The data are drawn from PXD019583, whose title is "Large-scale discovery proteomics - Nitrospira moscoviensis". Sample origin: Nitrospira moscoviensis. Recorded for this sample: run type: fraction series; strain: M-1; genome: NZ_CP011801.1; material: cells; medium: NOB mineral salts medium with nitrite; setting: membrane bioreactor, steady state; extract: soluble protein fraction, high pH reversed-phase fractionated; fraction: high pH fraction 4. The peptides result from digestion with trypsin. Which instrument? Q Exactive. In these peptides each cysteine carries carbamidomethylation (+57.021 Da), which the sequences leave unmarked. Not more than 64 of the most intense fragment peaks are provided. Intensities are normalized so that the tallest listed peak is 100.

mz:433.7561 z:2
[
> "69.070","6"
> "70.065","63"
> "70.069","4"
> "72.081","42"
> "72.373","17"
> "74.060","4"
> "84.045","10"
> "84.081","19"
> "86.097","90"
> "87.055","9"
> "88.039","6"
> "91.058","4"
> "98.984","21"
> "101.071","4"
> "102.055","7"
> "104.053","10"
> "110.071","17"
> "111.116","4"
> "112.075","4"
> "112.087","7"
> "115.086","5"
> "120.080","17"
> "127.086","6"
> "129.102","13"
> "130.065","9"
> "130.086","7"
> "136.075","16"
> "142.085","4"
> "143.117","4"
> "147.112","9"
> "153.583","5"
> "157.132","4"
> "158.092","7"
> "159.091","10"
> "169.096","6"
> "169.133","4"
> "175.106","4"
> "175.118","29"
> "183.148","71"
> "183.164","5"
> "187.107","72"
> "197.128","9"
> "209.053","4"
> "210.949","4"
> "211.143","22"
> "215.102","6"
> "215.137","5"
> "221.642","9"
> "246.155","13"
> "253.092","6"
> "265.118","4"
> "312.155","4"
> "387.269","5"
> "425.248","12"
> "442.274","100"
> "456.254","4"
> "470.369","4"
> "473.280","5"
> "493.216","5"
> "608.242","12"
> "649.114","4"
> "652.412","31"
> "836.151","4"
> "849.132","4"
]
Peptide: DVPIPGLR
Conf.: 90%
Molecular formula: C39H67N11O11
Calculated monoisotopic mass: 865.5022 Da
Explained intensity: 61%
Bond coverage: 4 of 7
Protein's organism: Nitrospira moscoviensis
Peak labels:
70.065	immonium P
72.081	immonium V
86.097	immonium L/I
88.039	a1
112.087	immonium R-NH3
158.092	y1-NH3
169.133	int VP-CO
175.118	y1
183.148	int PI-CO
187.107	a2
197.128	int VP
211.143	int PI
215.102	b2
221.642	y4++
312.155	b3
442.274	y4
652.412	y6